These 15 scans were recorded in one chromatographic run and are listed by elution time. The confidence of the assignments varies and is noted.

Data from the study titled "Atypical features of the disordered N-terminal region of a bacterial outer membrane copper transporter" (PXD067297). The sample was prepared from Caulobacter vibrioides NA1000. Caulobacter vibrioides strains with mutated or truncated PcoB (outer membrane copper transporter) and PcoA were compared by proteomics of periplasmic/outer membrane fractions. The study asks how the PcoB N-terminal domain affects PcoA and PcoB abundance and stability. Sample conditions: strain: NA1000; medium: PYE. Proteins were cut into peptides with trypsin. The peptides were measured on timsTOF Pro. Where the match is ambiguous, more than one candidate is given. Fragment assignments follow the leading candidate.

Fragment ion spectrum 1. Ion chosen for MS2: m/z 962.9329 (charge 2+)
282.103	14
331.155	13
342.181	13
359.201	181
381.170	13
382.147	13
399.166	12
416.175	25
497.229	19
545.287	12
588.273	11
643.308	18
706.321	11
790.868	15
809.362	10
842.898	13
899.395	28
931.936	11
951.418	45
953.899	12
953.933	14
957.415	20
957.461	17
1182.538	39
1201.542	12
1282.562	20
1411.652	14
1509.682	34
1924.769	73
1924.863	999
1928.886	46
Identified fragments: y_3+ +PSR 359.20, y_6+ +GGD 588.27, y_9+ +PEH 951.42, y_12+ +TTE 1282.56, y_15+ +VGA 1509.68, y_16++ +A 790.87, b_4+ 416.18, b_7+ +VGA 643.31, y_3-NH3+ 342.18, b_5-H2O+ 497.23, b_12-H2O+ 1182.54, prec-H2O++ 953.93, prec+ 1924.86
Leading candidate: [+57.0215]-ADTAVGATTEPEHGGDPSR (prob. 30%) or AD[+57.0215]TAVGATTEPEHGGDPSR (prob. 5%)
The fragments leave the site open.

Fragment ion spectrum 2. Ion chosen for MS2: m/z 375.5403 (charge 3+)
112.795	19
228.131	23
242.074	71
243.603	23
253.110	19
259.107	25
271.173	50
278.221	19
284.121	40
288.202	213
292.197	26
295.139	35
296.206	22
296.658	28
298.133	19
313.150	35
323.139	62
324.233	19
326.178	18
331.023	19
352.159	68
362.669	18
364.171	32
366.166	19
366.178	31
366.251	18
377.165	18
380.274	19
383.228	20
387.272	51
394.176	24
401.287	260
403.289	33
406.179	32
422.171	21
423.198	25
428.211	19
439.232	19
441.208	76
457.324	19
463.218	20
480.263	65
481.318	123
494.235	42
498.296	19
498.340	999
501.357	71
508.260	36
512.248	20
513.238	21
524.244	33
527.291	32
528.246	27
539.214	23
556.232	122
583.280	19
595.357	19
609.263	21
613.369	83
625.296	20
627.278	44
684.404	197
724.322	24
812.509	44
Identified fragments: y_2+ +IR 288.20, y_3+ +L 401.29, y_4+ +P 498.34, y_5+ +D 613.37, y_6+ +A 684.40, y_7+ +K 812.51, y_10++ +GS[-18.0106]D 527.29, b_5+ 441.21, b_6+ +A 512.25, b_7+ +D 627.28, b_8+ +P 724.32, b_8++ 362.67, y_2-NH3+ 271.17, y_4-NH3+ 481.32, y_5-H2O+ 595.36, b_5-H2O+ 423.20, b_6-H2O+ 494.24, b_7-H2O+ 609.26, int. S[-18.0106]DK-H2O 295.14, int. S[-18.0106]DK 313.15
Leading candidate: AGS[-18.0106]DKADPLIR (prob. 45%) or AGSD[-18.0106]KADPLIR (prob. 40%)
The fragments leave the site open.

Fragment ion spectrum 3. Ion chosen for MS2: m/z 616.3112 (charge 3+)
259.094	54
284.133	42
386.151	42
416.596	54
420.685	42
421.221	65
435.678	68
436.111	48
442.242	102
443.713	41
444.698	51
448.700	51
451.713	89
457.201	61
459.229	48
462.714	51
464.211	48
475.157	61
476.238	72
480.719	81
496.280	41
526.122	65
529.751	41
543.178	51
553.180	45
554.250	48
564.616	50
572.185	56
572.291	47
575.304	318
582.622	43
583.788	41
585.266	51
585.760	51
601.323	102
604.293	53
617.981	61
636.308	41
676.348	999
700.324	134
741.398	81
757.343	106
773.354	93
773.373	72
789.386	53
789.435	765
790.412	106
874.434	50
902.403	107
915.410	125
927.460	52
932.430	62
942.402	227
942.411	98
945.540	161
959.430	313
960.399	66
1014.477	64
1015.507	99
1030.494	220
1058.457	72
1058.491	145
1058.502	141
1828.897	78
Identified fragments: y_4+ 476.24, y_5+ +V 575.30, y_6+ +T 676.35, y_7+ +I 789.44, y_9+ +GV 945.54, b_7+ 773.35, b_8+ +E 902.40, b_8++ 451.71, b_9+ +G 959.43, b_10+ +V 1058.49, b_10++ 529.75, b_5-NH3+ 585.27, b_9-NH3+ 942.40, a_10+ 1030.49, int. EE 259.09
Leading candidate: AMDK[+57.0215]VGNEGVITVEEAK (prob. 35%)

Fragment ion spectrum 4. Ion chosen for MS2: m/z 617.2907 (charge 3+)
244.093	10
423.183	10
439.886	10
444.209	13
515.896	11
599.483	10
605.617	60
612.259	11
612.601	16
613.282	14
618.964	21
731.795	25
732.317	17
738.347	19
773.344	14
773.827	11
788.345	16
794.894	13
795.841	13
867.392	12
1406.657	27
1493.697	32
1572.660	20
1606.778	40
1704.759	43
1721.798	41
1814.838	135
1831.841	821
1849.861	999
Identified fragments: y_12+ 1406.66, y_13+ +S 1493.70, y_14+ +I 1606.78, y_15+ +D 1721.80, b_2+ +QD 244.09, b_4+ +IS 444.21, y_13-H2O++ 738.35, y_14-H2O++ 794.89, y_15-NH3+ 1704.76, b_14-H2O+ 1572.66, prec+ 1849.86
Leading candidate: QDISPQQAEALNEQLK + a calcium ion in place of two protons (+37.947 Da) (site open) (prob. 40%)

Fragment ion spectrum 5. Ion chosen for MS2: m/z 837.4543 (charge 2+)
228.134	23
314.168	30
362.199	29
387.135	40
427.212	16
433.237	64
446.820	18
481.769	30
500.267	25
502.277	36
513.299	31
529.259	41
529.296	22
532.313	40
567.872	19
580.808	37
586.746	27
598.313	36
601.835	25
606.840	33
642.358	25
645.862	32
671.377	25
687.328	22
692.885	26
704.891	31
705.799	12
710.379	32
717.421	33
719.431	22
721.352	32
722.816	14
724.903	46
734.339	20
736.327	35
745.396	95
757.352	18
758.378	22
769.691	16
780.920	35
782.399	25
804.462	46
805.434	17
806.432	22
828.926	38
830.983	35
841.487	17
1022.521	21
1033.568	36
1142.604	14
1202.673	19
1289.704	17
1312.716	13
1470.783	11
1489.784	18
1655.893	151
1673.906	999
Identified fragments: y_4+ 362.20, y_5+ +A 433.24, y_6+ +V 532.31, y_7+ +K[+57.0215] 717.42, y_8+ +S 804.46, y_12+ 1202.67, y_12++ 601.84, y_13+ +S 1289.70, y_15+ +AE 1489.78, y_15++ 745.40, y_16++ +A 780.92, b_6+ 529.26, b_7+ +L 642.36, b_11+ 1142.60, b_13+ +VA 1312.72, b_15+ +GT 1470.78, prec+ 1673.91
Leading candidate: IAAESGLDLSK[+57.0215]VAGTGK (prob. 90%)

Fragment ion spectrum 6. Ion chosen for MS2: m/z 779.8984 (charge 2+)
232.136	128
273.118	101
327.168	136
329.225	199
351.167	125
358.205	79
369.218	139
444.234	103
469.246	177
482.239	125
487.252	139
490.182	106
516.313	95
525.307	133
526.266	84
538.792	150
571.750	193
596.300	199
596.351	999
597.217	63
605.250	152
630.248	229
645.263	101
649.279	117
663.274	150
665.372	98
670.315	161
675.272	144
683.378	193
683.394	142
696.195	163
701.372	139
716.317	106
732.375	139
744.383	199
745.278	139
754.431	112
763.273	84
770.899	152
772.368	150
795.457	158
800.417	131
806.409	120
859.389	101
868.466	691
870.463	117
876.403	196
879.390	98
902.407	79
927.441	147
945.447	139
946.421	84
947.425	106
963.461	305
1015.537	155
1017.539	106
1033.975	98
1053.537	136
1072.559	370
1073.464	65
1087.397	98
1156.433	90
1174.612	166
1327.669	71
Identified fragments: y_6+ 596.35, y_7+ +S 683.38, y_8+ +A 754.43, y_9+ +N 868.47, y_10+ +F 1015.54, y_11+ +G 1072.56, b_3+ +TGN 273.12, b_5+ +LT 487.25, b_10+ 963.46, b_14+ 1327.67, y_7-H2O+ 665.37, b_5-H2O+ 469.25, b_6-H2O+ 526.27, b_9-NH3+ 859.39, b_10-H2O+ 945.45, b_10-NH3+ 946.42, prec-H2O++ 770.90
Leading candidate: TGNLTGFNASPPVAGR (prob. 99%)

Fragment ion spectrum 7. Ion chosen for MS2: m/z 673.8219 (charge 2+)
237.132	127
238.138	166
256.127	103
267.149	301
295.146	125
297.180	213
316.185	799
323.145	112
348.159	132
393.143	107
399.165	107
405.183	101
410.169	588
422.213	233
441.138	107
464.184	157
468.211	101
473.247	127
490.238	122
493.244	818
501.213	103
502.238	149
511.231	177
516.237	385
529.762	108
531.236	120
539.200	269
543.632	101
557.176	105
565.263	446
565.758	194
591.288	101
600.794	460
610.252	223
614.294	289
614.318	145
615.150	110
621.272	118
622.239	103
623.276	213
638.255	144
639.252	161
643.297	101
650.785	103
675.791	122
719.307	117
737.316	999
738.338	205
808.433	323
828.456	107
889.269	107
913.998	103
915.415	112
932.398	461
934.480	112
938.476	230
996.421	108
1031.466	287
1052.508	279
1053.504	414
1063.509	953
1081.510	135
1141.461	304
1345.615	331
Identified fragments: y_3+ +PVT 316.19, y_8+ 808.43, y_10+ +DE 1052.51, b_2+ +FF 295.15, b_3+ +D 410.17, b_5+ +EA 610.25, b_8+ +GQH 932.40, b_9+ +V 1031.47, b_9++ 516.24, b_11++ +PV 614.29, y_11-H2O++ 591.29, a_2+ 267.15, int. GQH 323.15, int. GQHV 422.21
Leading candidate: FFDEAGQHVPVT (prob. 99%)

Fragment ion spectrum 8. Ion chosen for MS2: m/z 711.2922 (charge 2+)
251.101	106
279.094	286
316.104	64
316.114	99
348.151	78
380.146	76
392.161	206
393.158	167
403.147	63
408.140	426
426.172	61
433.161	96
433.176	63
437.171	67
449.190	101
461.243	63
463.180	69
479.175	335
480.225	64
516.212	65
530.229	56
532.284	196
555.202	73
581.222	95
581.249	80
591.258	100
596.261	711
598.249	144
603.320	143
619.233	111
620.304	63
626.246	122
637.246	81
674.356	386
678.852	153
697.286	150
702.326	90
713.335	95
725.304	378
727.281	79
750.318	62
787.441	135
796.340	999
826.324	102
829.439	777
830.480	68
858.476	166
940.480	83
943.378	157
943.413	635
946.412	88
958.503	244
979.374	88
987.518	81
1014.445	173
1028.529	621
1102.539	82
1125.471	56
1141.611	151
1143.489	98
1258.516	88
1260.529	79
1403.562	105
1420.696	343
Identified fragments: y_3+ +C[+57.0215]NR 449.19, y_4+ +F 596.26, y_5+ +E 725.30, y_6+ +A 796.34, y_7+ +F 943.41, y_8+ +A 1014.45, y_9+ +E 1143.49, y_10+ +D 1258.52, b_3+ +YDE 408.14, b_4+ +A 479.18, b_5+ +F 626.25, b_6+ +A 697.29, b_7+ +E 826.32, y_9-H2O+ 1125.47, a_2+ 251.10, a_3+ 380.15, a_5+ 598.25, int. DEA 316.11, int. DEAF 463.18
Leading candidate: YDEAFAEFC[+57.0215]NR (prob. 99%)

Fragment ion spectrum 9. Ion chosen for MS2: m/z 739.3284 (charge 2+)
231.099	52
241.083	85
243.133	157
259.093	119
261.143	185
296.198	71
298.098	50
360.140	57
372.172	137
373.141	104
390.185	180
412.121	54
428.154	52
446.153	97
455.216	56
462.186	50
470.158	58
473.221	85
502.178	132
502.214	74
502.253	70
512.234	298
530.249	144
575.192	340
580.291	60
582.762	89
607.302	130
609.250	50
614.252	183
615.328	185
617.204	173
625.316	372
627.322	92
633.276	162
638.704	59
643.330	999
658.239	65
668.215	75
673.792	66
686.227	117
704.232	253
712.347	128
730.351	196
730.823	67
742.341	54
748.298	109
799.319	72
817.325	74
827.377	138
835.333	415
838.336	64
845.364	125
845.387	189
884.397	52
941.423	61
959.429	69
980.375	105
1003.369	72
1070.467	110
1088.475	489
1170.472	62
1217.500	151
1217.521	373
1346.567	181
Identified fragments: y_2+ +EL 261.14, y_3+ +E 390.19, y_6+ +GGE 633.28, y_7+ +D 748.30, y_8+ +S 835.33, b_4+ 473.22, b_5+ +G 530.25, b_6+ +L 643.33, b_7+ +S 730.35, b_8+ +D 845.39, b_10+ +GG 959.43, b_11+ +E 1088.48, b_12+ +E 1217.52, b_13+ +E 1346.57, y_2-H2O+ 243.13, y_3-H2O+ 372.17, y_8-H2O+ 817.33, b_4-H2O+ 455.22, b_5-H2O+ 512.23, b_6-H2O+ 625.32, b_7-H2O+ 712.35, b_8-H2O+ 827.38, b_9-H2O+ 884.40, b_10-H2O+ 941.42, b_11-H2O+ 1070.47, a_5+ 502.25, prec-NH3++ 730.82, int. TE 231.10, int. EE-H2O 241.08, int. EE 259.09, int. TEE 360.14
Leading candidate: LTEEGLSDGGEEEL (prob. 99%)

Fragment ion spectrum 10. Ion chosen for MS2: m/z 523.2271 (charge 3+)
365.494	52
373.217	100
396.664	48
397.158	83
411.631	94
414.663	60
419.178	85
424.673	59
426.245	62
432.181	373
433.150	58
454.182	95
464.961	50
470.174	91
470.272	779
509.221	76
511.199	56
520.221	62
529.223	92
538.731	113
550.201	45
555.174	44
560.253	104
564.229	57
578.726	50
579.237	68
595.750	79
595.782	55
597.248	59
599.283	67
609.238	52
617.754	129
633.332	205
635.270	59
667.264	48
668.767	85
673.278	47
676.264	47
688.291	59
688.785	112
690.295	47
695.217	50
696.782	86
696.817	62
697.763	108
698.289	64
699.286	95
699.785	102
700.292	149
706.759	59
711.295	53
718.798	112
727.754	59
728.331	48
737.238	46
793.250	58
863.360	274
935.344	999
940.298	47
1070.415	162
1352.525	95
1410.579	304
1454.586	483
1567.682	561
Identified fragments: y_3+ +TPR 373.22, y_4+ +P 470.27, y_5+ +Y 633.33, y_10++ 617.75, y_11++ +Y 699.29, y_12+ +G 1454.59, b_8+ 935.34, y_10-NH3++ 609.24, y_12-H2O++ 718.80, y_11++ 13C 699.79, y_11++ 13C2 700.29
Leading candidate: LGYDSFVDYPTPR plus a calcium ion in place of two protons (+37.947 Da), site not determined (prob. 90%)

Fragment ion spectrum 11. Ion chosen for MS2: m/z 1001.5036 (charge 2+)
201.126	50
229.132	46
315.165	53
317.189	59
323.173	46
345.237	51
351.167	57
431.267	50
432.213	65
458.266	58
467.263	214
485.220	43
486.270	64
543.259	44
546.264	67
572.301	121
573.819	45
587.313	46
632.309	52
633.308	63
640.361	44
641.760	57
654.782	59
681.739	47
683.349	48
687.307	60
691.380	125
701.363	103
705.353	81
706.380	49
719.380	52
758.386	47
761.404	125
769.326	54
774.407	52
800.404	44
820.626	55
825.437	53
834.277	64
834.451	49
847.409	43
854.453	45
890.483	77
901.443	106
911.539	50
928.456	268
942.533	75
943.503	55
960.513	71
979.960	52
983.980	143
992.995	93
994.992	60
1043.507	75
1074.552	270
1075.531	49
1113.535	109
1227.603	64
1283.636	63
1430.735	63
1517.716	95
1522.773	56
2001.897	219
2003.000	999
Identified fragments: y_3+ +AAR 317.19, y_4+ +D 432.21, y_6+ +AE 632.31, y_9+ +PQA 928.46, y_11+ +AN 1113.54, y_13+ +GL 1283.64, y_15+ +SF 1517.72, y_18++ +NGI 901.44, b_2+ +TV 201.13, b_3+ +N 315.17, b_6+ +GIS 572.30, b_7+ +F 719.38, b_10+ +GLA 960.51, b_11+ +N 1074.55, y_2-NH3+ 229.13, y_5-H2O+ 543.26, y_13-H2O++ 633.31, b_5-H2O+ 467.26, b_7-H2O+ 701.36, b_8-H2O+ 758.39, b_10-NH3+ 943.50, a_7+ 691.38, prec-NH3++ 993.00
Leading candidate: TVNGISFGLANPQAAEDAAR (prob. 99%)

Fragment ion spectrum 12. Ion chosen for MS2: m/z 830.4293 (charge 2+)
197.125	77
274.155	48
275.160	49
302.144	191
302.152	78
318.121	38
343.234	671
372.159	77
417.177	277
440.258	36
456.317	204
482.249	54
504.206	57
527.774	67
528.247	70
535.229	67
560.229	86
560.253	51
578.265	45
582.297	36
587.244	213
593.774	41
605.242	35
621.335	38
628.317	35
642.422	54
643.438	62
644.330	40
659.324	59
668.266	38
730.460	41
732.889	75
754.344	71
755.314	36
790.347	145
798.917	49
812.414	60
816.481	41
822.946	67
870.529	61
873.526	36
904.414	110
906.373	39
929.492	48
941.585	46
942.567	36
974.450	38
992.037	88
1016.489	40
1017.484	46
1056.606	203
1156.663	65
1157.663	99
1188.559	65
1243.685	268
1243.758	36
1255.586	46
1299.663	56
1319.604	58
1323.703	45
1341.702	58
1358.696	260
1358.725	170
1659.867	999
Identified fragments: y_3+ +PVK 343.23, y_4+ +I 456.32, y_6+ +SV 642.42, y_8+ +DL 870.53, y_9+ +A 941.59, y_11+ +TN 1156.66, y_12+ +S 1243.69, y_13+ +D 1358.73, b_2+ +[+57.0215]-PF 302.15, b_3+ +D 417.18, b_4+ +S 504.21, b_7+ +TNA 790.35, y_13-NH3+ 1341.70, b_5-H2O+ 587.24, a_2+ 274.16, prec+ 1659.87
Leading candidate: [+57.0215]-PFDSTNADLSVIPVK (prob. 70%)

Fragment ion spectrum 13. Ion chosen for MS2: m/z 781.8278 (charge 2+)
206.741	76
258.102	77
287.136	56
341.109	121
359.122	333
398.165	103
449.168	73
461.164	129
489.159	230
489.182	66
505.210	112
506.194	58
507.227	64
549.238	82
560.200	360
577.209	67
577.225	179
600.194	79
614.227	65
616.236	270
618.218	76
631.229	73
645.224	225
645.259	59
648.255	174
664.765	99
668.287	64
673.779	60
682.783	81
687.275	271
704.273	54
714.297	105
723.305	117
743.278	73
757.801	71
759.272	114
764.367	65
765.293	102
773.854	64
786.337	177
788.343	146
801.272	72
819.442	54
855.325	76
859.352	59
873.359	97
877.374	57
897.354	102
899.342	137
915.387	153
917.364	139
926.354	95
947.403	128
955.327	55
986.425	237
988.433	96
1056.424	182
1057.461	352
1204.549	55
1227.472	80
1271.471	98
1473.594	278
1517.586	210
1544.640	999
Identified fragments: no ion series assigned
Leading candidate: unknown

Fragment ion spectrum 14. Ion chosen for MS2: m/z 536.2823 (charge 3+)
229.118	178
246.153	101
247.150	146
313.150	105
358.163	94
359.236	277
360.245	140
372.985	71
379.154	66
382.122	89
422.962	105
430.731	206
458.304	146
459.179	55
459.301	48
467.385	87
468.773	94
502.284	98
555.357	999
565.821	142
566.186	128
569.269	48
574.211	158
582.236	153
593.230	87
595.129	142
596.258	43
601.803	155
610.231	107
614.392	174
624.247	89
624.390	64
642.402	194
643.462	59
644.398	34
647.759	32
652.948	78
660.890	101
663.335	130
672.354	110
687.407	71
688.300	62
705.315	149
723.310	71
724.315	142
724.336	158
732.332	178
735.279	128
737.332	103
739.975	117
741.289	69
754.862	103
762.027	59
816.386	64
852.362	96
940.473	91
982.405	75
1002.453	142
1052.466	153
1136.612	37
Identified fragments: y_2+ +AR 246.15, y_3+ +L 359.24, y_4+ +V 458.30, y_5+ +P 555.36, y_6+ +S 642.40, b_2+ +VE 229.12, b_3+ +E 358.16, b_5+ +LD[+23.9581] 610.23, b_6+ +L 723.31, b_7+ +E 852.36, b_9+ +LS 1052.47, y_6-H2O+ 624.39, b_6-H2O+ 705.32, a_5+ 582.24
Leading candidate: VEELDLELSPVLAR and an aluminium ion in place of three protons (+23.958 Da), position not fixed by the fragments (prob. 90%)

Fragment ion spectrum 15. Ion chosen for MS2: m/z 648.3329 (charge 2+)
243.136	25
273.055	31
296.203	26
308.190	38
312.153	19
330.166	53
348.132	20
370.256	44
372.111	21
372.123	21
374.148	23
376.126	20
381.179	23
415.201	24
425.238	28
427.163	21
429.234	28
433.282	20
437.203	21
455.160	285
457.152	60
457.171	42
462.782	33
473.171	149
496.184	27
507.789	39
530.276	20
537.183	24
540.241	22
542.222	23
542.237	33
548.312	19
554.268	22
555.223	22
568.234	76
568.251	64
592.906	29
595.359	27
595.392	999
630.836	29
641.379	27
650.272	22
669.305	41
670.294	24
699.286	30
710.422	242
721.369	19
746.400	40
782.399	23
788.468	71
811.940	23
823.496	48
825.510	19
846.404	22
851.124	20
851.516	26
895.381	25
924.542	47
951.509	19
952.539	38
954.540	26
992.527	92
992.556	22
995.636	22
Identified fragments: y_5+ 595.39, y_6+ +D 710.42, y_7+ +L 823.50, y_8+ +T 924.54, y_8++ 462.78, b_2+ +C[+39.9949]E 273.06, b_3+ +V 372.12, b_4+ +T 473.17, b_8+ 895.38, b_4-H2O+ 455.16, b_5-H2O+ 568.25, int. EVT-H2O 312.15, int. EVT 330.17, int. VTLD 429.23
Leading candidate: C[+39.9949]EVTLDPPIIR (prob. 70%)